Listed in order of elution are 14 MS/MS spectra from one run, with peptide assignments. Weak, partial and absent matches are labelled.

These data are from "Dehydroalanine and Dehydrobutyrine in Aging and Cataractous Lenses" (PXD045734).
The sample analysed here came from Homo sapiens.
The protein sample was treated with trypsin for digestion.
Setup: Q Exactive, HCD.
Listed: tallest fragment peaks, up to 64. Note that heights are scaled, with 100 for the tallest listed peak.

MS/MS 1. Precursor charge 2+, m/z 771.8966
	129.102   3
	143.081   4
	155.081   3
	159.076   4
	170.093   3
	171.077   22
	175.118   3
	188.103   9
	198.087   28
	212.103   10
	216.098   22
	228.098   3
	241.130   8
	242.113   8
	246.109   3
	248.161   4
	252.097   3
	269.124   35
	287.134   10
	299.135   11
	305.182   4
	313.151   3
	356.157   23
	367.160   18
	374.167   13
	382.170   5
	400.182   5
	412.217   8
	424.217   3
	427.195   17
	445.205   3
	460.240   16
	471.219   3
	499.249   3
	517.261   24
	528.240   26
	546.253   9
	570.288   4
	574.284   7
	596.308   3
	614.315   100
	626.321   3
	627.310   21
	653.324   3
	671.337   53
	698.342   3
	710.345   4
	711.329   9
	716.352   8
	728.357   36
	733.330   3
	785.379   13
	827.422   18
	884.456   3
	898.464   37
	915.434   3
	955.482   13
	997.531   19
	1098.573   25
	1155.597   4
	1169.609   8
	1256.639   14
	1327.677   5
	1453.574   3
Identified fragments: y6 at 614.315, y9 at 898.464, y7 at 728.357, b3-H2O at 269.124, b2-H2O at 198.087, b6-H2O at 528.240, y11 at 1098.573, y5 at 517.261, b4-H2O at 356.157, b2 at 216.098, b7-H2O at 627.310, y10 at 997.531, internal-PGPD at 367.160, y8 at 827.422, b5-H2O at 427.195, y4 at 460.240, y13 at 1256.639, b4 at 374.167, b3 at 287.134, internal-NP at 212.103, a2 at 188.103, b6 at 546.253, y7-NH3 at 711.329, y12 at 1169.609, b8 at 716.352, y14 at 1327.677, internal-SA at 159.076, y2 at 248.161, y7-H2O at 710.345, y6-H2O at 596.308, y1-H2O at 129.102, b5 at 445.205, y5-H2O at 499.249, b8-H2O at 698.342, internal-SAS at 246.109, internal-PG at 155.081, internal-SAS-H2O at 228.098
Assignment: [+57.0215]-ASASATVAVNPGPDTK 0.70
Neutral mass: 1541.779 Da

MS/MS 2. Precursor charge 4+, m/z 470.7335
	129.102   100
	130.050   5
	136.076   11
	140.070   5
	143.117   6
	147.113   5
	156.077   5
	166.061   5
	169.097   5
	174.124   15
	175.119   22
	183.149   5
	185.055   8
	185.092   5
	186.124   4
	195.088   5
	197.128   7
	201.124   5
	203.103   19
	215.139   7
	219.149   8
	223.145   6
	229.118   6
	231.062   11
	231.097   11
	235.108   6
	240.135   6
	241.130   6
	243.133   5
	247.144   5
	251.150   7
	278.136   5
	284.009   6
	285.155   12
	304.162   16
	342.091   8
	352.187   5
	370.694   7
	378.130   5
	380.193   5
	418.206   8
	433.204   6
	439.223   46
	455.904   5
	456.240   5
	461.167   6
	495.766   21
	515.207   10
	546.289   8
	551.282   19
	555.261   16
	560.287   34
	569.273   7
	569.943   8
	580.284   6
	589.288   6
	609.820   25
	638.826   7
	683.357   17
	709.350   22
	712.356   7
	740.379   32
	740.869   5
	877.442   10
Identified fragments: a1 at 129.102, y7++ at 439.223, y9++ at 560.287, y6 at 740.379, y10++ at 609.820, y1 at 175.119, y8++ at 495.766, y9-H2O++ at 551.282, y5 at 683.357, y2 at 304.162, y4 at 555.261, b2 at 285.155, internal-DD at 231.062, y7 at 877.442, b4 at 515.207, internal-FV-CO at 219.149, y3 at 418.206, b14+++ at 569.273, internal-IH at 251.150, y6++ at 370.694, internal-EI-CO at 215.139, internal-VE at 229.118, internal-VE-CO at 201.124, y12++ at 740.869, internal-EIH at 380.193, y4++ at 278.136, internal-FV at 247.144, y11+++ iso1 at 456.240, y11+++ at 455.904, internal-DDF at 378.130, internal-HG at 195.088, internal-EI at 243.133, internal-GK at 186.124
Assignment: [+57.0215]-VQDDFVEIHGKHNER 0.70
Neutral mass: 1878.905 Da

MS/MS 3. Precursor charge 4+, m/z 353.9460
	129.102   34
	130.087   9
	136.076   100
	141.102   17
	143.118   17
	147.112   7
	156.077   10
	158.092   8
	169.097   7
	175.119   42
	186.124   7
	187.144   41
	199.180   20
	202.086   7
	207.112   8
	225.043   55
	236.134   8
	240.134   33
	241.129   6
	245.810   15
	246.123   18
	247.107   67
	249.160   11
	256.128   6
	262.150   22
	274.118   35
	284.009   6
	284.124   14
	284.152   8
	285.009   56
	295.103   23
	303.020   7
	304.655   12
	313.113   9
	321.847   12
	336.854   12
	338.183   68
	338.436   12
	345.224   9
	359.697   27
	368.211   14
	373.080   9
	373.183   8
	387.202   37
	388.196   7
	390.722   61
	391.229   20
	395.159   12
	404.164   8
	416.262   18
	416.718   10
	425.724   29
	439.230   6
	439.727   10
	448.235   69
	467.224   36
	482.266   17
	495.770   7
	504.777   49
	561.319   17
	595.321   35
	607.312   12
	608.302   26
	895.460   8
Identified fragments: imm Y at 136.076, y6++ at 448.235, y2 at 338.183, y5++ at 390.722, y7++ at 504.777, y1 at 175.119, b3-H2O at 387.202, y3 at 467.224, b2-H2O at 274.118, y4 at 595.321, y8++ at 561.319, y7+++ at 336.854, y6 at 895.460, y1-NH3 at 158.092, y7-H2O++ at 495.770, y6-H2O++ at 439.230
Assignment: QYLLDK[+57.0215]KEYR 0.70
Neutral mass: 1411.755 Da

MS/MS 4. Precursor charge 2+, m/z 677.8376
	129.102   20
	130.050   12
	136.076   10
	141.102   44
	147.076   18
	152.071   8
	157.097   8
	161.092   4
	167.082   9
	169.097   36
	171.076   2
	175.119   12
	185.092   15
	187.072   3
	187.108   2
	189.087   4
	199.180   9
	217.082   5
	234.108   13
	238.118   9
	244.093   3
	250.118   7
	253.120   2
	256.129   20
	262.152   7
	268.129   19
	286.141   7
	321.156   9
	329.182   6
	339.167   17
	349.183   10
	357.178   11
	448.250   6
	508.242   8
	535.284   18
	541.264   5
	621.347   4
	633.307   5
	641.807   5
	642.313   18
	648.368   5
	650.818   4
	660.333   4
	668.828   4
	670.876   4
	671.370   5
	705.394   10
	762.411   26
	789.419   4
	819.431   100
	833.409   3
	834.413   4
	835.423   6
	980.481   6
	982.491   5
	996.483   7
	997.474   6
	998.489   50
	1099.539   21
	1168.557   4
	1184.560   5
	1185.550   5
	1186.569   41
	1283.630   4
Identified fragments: nothing assigned
Assignment: no confident match
Neutral mass: 1353.661 Da

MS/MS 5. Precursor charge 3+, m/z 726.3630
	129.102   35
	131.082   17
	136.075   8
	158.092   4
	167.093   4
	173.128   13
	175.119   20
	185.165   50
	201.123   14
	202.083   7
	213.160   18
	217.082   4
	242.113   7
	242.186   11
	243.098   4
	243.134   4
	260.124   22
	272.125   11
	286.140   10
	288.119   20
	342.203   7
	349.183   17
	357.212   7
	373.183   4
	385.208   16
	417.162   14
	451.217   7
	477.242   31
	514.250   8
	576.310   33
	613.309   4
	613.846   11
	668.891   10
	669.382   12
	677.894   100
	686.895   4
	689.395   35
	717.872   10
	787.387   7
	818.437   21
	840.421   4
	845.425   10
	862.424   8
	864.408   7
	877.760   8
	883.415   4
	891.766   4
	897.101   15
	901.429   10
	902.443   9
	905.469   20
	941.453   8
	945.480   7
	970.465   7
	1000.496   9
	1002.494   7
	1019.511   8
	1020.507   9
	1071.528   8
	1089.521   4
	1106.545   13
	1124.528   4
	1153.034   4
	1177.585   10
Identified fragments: internal-LV-CO at 185.165, y6 at 689.395, y5 at 576.310, y4 at 477.242, a2 at 260.124, y7 at 818.437, y1 at 175.119, y8 at 905.469, b2 at 288.119, internal-LV at 213.160, y3 at 349.183, a1 at 131.082, b3 at 417.162, y10 at 1106.545, b7 at 901.429, y11 at 1177.585, b8 at 1000.496, y9 iso1 at 1020.507, y9 at 1019.511, b9 at 1071.528, internal-KEV at 357.212, y17++ at 945.480, internal-SN at 202.083, y9-NH3 at 1002.494, b7++ at 451.217, internal-ELV at 342.203, internal-SE at 217.082, b7-H2O at 883.415, y10-NH3 at 1089.521, internal-EL at 243.134, y1-NH3 at 158.092
Assignment: [+57.0215]-TEELNKEVASNSELVQSSR 0.60; alternatively TE[+57.0215]ELNKEVASNSELVQSSR 0.15
Neutral mass: 2176.067 Da

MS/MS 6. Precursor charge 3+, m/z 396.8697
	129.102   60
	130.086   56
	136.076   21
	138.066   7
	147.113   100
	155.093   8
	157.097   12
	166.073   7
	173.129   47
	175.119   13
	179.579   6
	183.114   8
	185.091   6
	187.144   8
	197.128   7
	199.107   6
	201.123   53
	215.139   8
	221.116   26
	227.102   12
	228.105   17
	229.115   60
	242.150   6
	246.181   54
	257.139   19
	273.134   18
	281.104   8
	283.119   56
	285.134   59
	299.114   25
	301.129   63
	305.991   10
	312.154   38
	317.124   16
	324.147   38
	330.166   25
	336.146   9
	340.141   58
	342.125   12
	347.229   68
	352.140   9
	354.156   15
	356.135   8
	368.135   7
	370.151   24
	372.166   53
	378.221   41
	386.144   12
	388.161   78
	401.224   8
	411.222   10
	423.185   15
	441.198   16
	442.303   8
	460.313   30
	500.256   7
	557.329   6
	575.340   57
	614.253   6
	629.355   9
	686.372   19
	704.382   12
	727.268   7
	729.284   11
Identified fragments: y1 at 147.113, b3 at 388.161, y3 at 347.229, b2 at 301.129, y1-H2O at 129.102, y5 at 575.340, b2-H2O at 283.119, y1-NH3 at 130.086, y2 at 246.181, internal-TV at 201.123, internal-TV-CO at 173.129, internal-DLT-H2O at 312.154, y4 at 460.313, internal-DLT at 330.166, b3-H2O at 370.151, y6-H2O at 686.372, a2 at 273.134, internal-SP-CO at 157.097, y6 at 704.382, internal-PE at 227.102, b6 at 729.284, internal-TV-H2O at 183.114, y4-H2O at 442.303, internal-LT-CO at 187.144, y7++ at 401.224, internal-LT at 215.139, internal-LT-H2O at 197.128, internal-PE-CO at 199.107, b5 at 614.253, y5-H2O at 557.329, internal-SP at 185.091
Assignment: H[+15.9949]FSPEDLTVK 0.50; alternatively HFSP[+15.9949]EDLTVK 0.25
Neutral mass: 1187.587 Da

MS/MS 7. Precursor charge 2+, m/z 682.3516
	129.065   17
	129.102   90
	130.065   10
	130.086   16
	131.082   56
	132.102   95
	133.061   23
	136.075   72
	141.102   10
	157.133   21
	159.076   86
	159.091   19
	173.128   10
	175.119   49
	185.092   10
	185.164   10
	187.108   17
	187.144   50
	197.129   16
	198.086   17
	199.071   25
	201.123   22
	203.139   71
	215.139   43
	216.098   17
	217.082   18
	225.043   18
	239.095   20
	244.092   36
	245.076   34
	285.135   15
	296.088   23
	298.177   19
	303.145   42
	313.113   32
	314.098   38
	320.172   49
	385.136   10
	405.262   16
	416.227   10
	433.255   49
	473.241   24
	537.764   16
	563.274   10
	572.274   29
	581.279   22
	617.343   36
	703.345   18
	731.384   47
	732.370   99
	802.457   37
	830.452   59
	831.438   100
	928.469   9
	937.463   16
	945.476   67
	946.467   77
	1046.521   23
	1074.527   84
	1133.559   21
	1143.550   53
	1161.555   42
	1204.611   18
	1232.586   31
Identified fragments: y1 at 132.102, b10 at 1074.527, y2 at 203.139, b11-H2O at 1143.550, b11 at 1161.555, b12 at 1232.586, b11-H2O++ at 572.274, b4 at 473.241, b11++ at 581.279, a11 at 1133.559, b6 at 703.345, b10++ at 537.764
Assignment: EKSQMVGISNSAL 0.60
Neutral mass: 1362.689 Da

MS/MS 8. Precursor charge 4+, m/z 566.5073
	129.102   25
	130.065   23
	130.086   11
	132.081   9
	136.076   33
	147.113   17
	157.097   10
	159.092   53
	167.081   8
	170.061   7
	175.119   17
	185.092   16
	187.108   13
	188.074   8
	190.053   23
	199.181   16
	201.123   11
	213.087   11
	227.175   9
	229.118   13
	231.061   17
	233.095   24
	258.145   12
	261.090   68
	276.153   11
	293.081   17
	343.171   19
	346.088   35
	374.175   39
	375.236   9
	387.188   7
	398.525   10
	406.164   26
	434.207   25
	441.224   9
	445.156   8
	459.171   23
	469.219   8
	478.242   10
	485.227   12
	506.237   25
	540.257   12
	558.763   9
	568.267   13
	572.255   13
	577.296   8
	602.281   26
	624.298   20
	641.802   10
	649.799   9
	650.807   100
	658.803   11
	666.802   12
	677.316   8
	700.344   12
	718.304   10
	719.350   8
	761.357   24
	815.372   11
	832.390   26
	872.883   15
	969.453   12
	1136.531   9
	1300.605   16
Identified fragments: y11++ at 650.807, internal-DDD at 346.088, imm Y at 136.076, b3 at 406.164, y10++ at 602.281, y7 at 832.390, y11+++ at 434.207, y1-H2O at 129.102, y6 at 761.357, internal-IDDD at 459.171, y5 at 624.298, b2 at 293.081, y1 at 147.113, y11 at 1300.605, y15++ at 872.883, y2-H2O at 258.145, y8++ at 485.227, internal-PSFHA at 540.257, y8 at 969.453, y12++ at 700.344, y2 at 276.153, y14++ at 815.372, y1-NH3 at 130.086, y11-H2O++ at 641.802, y9++ at 558.763, internal-PSFHAH at 677.316, internal-DDDV at 445.156, internal-PSFH at 469.219, y3-NH3 at 387.188
Assignment: M[+31.9898]EIIDDDVPSFHAHGYQEK 0.75
Neutral mass: 2262.000 Da

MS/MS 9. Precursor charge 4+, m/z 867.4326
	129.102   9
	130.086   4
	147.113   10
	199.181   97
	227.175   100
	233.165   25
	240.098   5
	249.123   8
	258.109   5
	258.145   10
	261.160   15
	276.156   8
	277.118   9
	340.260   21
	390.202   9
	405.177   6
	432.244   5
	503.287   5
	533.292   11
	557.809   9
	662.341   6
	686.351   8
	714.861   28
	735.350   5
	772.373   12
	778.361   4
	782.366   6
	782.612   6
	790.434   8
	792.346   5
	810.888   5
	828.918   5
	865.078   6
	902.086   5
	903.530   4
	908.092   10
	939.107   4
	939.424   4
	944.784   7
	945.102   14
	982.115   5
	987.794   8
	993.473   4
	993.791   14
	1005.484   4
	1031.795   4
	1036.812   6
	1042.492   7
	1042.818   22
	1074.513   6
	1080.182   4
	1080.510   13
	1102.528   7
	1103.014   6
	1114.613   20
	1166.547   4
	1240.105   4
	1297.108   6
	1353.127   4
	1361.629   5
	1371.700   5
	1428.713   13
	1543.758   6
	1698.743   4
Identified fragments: b2 at 227.175, a2 at 199.181, y13++ at 714.861, internal-IF-CO at 233.165, y27+++ at 1042.818, b3 at 340.260, y10 at 1114.613, internal-IF at 261.160, y26+++ at 993.791, y13 at 1428.713, y28+++ at 1080.510, b13++ at 772.373, y5 at 533.292, y2-H2O at 258.145, y1 at 147.113, y24+++ at 908.092, internal-FE at 277.118, y1-H2O at 129.102, internal-IFE at 390.202, y10++ at 557.809, y12++ at 686.351, y2 at 276.156, internal-FE-CO at 249.123, y7 at 790.434, y20++ at 1102.528, y27++++ iso1 at 782.612, y23+++ at 865.078, y6 at 662.341, b13 at 1543.758, y23++ at 1297.108, y27++++ at 782.366, internal-FEQ at 405.177, internal-EQ at 258.109, y12 at 1371.700, internal-EQ-H2O at 240.098, y24++ at 1361.629, y15++ at 828.918, y20+++ at 735.350, internal-IIFE at 503.287, y4 at 432.244, y22++ at 1240.105, y1-NH3 at 130.086, y24-NH3++ at 1353.127, y18++ at 1005.484, y21++ at 1166.547
Assignment: IIIFEQENFQGHSHELN[+0.9840]GPC[+57.0215]PNLKETGVEK as its M+1 isotope 0.90
Theoretical neutral mass: 3464.6671 Da; Backbone bonds with an ion: 20 of 29; Species: Homo sapiens; Neutral mass: 3465.701 Da (M+1 peak)

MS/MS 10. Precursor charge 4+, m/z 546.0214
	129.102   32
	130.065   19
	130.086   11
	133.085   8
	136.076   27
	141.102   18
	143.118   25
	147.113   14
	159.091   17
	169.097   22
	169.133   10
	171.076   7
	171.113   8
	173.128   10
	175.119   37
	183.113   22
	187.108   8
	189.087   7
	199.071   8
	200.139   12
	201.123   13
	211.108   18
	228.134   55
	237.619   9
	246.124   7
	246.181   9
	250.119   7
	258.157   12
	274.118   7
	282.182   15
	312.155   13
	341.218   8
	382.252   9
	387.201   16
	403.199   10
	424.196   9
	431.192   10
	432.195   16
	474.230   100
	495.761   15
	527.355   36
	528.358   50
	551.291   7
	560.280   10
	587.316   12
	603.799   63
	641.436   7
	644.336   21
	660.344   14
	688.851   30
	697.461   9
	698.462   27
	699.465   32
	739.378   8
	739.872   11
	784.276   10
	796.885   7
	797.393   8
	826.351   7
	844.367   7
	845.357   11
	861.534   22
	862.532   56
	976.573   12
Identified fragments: y9++ at 603.799, a3 at 228.134, y1 at 175.119, y11++ at 688.851, b2 at 169.097, a2 at 141.102, imm W at 159.091, y7++ at 495.761, y10++ at 660.344, y8++ at 560.280, b4-H2O at 424.196, y13++ iso1 at 797.393, y12++ at 739.378, b8-H2O at 844.367, y13++ at 796.885
Assignment: APSWFDTGLSEMRLEK[+43.0058]DR 0.80
Neutral mass: 2180.056 Da

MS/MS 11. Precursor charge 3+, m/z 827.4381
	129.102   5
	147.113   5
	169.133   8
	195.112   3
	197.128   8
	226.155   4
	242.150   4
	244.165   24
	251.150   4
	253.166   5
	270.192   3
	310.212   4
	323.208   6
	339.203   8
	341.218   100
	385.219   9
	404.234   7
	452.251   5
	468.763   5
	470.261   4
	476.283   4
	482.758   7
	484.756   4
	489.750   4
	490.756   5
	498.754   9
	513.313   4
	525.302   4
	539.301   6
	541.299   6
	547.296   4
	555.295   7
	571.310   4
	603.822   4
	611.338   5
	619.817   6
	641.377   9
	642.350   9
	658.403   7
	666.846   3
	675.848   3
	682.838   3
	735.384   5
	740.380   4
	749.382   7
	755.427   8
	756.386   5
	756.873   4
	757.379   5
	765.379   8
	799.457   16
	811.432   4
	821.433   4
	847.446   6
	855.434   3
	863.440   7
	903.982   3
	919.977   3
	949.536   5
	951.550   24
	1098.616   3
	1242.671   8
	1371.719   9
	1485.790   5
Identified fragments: y3 at 341.218, y9 at 951.550, y2 at 244.165, b5 at 641.377, b7++ at 498.754, b3 at 385.219, y13 at 1371.719, y6 at 642.350, internal-PV-CO at 169.133, y7 at 755.427, b12++ at 765.379, internal-PV at 197.128, y12 at 1242.671, b14++ at 863.440, b8++ at 555.295, b9++ at 619.817, y3-H2O at 323.208, y10-NH3++ at 541.299, internal-PVLATE at 611.338, y1-H2O at 129.102, y1 at 147.113, b2-NH3 at 253.166, b12-NH3++ iso1 at 757.379, y4-H2O at 452.251, y4 at 470.261, y2-H2O at 226.155, b12-NH3++ at 756.873, internal-PVL at 310.212, y5 at 571.310, b4 at 513.313, internal-HL at 251.150, prec-H2O+++ at 821.433, b7-H2O++ at 489.750, y15++ at 811.432, y9++ at 476.283, y10 at 1098.616, b11-H2O++ at 682.838, b15++ at 919.977, b2 at 270.192, internal-PP at 195.112
Assignment: LRDKQW[+31.9898]HLEGSFPVLATEPPK 0.90
Theoretical neutral mass: 2479.2860 Da; Backbone bonds with an ion: 17 of 20; Species: Homo sapiens; Neutral mass: 2479.292 Da

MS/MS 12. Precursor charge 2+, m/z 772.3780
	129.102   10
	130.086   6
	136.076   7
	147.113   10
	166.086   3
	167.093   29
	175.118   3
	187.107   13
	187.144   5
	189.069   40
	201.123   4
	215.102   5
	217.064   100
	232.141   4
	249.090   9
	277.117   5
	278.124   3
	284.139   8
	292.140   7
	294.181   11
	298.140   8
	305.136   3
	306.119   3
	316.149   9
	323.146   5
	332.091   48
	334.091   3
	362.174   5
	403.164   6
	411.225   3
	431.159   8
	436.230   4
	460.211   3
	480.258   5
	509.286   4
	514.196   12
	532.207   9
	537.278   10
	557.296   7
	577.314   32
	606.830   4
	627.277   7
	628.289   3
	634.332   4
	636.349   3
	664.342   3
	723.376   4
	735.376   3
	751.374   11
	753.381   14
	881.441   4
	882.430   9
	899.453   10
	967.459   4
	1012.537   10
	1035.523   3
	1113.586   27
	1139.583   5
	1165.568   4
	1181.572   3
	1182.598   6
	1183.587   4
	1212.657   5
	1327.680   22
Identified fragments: nothing assigned
Assignment: no peptide assigned
Neutral mass: 1542.741 Da

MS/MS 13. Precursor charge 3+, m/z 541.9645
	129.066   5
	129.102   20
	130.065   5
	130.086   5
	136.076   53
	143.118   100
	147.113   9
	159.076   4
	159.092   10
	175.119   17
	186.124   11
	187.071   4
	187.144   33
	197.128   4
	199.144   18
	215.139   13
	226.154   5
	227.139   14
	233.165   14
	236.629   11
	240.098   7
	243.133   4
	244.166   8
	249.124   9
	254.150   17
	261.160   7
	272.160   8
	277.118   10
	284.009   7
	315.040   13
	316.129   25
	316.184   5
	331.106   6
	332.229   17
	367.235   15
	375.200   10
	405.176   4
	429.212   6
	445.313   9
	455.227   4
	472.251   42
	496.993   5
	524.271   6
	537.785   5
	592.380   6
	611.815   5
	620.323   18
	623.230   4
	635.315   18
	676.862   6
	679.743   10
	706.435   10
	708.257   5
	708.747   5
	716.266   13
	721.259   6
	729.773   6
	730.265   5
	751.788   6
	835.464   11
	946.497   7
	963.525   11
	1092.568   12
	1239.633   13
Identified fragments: a1 at 143.118, y1-H2O at 129.102, y10++ at 620.323, b2-H2O at 254.150, y3 at 332.229, b3-H2O at 367.235, y10 at 1239.633, y9 at 1092.568, y7 at 835.464, y8 at 963.525, internal-NFL at 375.200, y1 at 147.113, y4 at 445.313, b2 at 272.160, a2 at 244.166, y8-NH3 at 946.497, y5 at 592.380, y11++ at 676.862, y9-H2O++ at 537.785, y1-NH3 at 130.086, y10-NH3++ at 611.815, internal-FEQ at 405.176
Assignment: [+57.0215]-LTIFEQENFLGKK 0.65
Neutral mass: 1622.872 Da

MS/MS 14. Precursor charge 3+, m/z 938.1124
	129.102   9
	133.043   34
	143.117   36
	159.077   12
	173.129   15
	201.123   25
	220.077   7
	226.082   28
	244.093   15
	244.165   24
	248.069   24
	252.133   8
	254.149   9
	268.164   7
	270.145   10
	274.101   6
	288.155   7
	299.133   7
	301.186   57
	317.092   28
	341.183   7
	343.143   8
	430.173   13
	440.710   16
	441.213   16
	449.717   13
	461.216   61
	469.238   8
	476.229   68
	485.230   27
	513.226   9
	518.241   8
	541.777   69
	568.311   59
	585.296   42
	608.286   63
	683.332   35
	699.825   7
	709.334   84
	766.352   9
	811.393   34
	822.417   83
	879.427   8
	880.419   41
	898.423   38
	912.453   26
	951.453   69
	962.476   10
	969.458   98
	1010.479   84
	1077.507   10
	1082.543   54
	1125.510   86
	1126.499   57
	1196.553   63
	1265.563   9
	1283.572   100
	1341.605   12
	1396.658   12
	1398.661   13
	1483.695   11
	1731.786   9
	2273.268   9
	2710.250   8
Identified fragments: y12 at 1283.572, b9 at 969.458, y10 at 1125.510, y9 at 1010.479, y6 at 709.334, y7 at 822.417, b9-H2O at 951.453, y5 at 608.286, y11 at 1196.553, y4 at 461.216, b5 at 568.311, y3 at 301.186, b10 at 1082.543, b8-H2O at 880.419, b8 at 898.423, a1 at 143.117, b6 at 683.332, imm C(cam) at 133.043, b7 at 811.393, internal-LS at 201.123, internal-SC[+57.0215] at 248.069, y2 at 244.165, internal-DQ at 244.093, internal-LS-CO at 173.129, internal-SA at 159.077, y13 at 1396.658, y14 at 1483.695, internal-SLS-H2O at 270.145, y1-H2O at 129.102, y12-H2O at 1265.563, internal-PSNVD at 513.226, b4 at 469.238, internal-PSN at 299.133, internal-SC[+57.0215]-CO at 220.077, b2 at 268.164, internal-SLS at 288.155, internal-SAD at 274.101
Assignment: [+57.0215]-LPSNVDQSALSC[+57.0215]SLSADGMLTFC[+57.0215]GPK 0.55
Neutral mass: 2811.315 Da